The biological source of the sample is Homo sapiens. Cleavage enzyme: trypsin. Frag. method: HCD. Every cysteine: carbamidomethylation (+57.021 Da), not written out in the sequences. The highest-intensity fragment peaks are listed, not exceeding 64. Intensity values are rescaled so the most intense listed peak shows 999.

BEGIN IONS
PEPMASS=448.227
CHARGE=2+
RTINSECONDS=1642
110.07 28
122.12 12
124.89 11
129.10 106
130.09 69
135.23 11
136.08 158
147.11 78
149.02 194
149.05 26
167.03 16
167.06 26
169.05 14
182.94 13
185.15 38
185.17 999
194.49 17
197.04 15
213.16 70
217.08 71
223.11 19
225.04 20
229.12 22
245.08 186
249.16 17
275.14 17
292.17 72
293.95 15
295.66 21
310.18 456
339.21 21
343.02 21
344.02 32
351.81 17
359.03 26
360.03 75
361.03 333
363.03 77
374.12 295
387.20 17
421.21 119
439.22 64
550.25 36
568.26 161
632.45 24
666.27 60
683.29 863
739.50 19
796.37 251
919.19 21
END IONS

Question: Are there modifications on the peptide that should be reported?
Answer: Yes, it bears deamidation on N3.

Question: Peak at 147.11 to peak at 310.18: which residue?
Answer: They sit 163.07 apart, and that matches tyrosine (Y) (residue mass 163.06).

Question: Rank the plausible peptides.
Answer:
1) VIN[+0.9840]EEYK | 99%

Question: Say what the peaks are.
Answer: {"y1-H2O": 129.10, "y1-NH3": 130.09, "Y immonium": 136.08, "y1": 147.11, "a2": 185.17, "b2": 213.16, "int(N[+0.9840]E-CO)": 217.08, "int(IN[+0.9840])": 229.12, "int(N[+0.9840]E)": 245.08, "y2-H2O": 292.17, "y2": 310.18, "int(N[+0.9840]EE)": 374.12, "y3-H2O": 421.21, "y3": 439.22, "y4-H2O": 550.25, "y4": 568.26, "y5-NH3": 666.27, "y5": 683.29, "y6": 796.37}

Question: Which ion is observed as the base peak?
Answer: Peak at m/z 185.17, assigned a2: the first 2 residues (VI), charge 1+, minus CO.

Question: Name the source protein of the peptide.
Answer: Histone-binding protein RBBP4 (RBBP4, Q09028), residues 16 to 22; the same sequence is also encoded elsewhere (other genes: 1).

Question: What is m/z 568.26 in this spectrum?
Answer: At m/z 568.26: y4, corresponding to the last 4 residues (EEYK), charge 1+.

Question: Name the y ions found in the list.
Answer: y1, y2, y3, y4, y5 and y6.